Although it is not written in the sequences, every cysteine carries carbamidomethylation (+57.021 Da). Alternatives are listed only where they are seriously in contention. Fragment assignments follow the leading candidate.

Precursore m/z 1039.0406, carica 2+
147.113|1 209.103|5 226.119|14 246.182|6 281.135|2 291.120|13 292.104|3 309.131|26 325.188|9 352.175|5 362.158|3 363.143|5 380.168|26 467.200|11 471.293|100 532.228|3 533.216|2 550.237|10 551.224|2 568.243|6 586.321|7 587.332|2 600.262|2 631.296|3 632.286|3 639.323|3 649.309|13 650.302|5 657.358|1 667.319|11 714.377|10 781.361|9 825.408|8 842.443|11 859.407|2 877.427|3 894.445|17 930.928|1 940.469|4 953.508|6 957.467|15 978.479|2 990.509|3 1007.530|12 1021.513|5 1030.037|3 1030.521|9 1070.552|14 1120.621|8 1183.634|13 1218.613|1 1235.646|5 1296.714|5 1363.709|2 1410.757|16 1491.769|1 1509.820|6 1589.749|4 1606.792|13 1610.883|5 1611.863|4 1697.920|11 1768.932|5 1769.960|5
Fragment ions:
y(4) 471.293
b(4) 380.168
b(3) 309.131
b(9) 894.445
y(13) 1410.757
y(9) 957.467
internal PQ 226.119
y(10) 1070.552
y(11) 1183.634
b(3)-H2O 291.120
b(16) 1606.792
b(7)-H2O 649.309
b(10) 1007.530
b(7) 667.319
y(16) 1697.920
y(8) 842.443
b(5) 467.200
b(6)-H2O 550.237
y(7) 714.377
b(8) 781.361
prec-NH3 2+ 1030.521
internal PQV 325.188
b(11) 1120.621
y(8)-NH3 825.408
y(5) 586.321
y(2) 246.182
b(6) 568.243
y(14) 1509.820
y(18) 2+ 953.508
b(12) 1235.646
y(17) 1768.932
internal HA 209.103
y(15) 1610.883
a(4) 352.175
y(12) 1296.714
b(4)-NH3 363.143
b(16)-NH3 1589.749
b(10)-NH3 990.509
prec-H2O 2+ 1030.037
b(9)-NH3 877.427
a(7) 639.323
b(3)-NH3 292.104
b(4)-H2O 362.158
a(3) 281.135
b(6)-NH3 551.224
b(13) 1363.709
y(6) 657.358
y(1) 147.113
b(12)-NH3 1218.613
b(15) 1491.769
Match: GNHASTVNLLLDQGADPQVK
Probability correct: 99%
Close rivals: nothing close
Molecular formula: C88H145N27O31
Theoretical neutral mass: 2076.0600 Da
Bonds covered: 17 of 19
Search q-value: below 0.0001
Measured neutral mass: 2076.067 Da
Order not fixed by the main ion series: G1-N2, P17-Q18

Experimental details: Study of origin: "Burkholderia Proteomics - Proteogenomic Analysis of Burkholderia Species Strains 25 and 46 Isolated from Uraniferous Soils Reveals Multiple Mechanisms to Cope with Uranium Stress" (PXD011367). Sample from Burkholderia sp. H5.7(2011). Two Burkholderia strains isolated from uranium-contaminated soil were grown in microcosms with or without uranyl nitrate to study how they cope with uranium stress. Cell proteomes from treated and untreated cultures at day 1, the time of maximum uranium depletion, were compared by label-free shotgun proteomics alongside genome sequencing. Sample conditions: strain: SRS-46; genome: SAMN08567954; material: cells; treatment: uranyl nitrate; dose: 1000 µM uranium; time: 1 day; medium: 4 M medium with 0.04% yeast extract. The digesting enzyme was trypsin. Acquisition instrument: Q Exactive.